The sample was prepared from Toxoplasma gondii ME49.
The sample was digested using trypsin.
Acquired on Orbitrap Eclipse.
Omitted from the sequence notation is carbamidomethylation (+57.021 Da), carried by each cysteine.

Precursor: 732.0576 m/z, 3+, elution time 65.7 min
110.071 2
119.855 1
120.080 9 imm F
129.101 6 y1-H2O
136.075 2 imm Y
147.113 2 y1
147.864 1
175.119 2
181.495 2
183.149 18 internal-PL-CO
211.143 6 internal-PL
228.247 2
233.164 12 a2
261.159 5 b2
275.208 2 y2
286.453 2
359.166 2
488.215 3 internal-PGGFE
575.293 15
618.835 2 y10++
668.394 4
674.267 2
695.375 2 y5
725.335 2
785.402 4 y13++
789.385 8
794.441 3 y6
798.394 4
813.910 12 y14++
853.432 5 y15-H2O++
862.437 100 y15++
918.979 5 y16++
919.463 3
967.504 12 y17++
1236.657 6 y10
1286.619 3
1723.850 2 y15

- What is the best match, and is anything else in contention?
  IFPLPGGFEGEQKVEQYKK, 99%

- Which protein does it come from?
  Rhoptry kinase family protein ROP40 (Incomplete catalytic triad) (ROP40, S8G8N6), residues 251 to 269.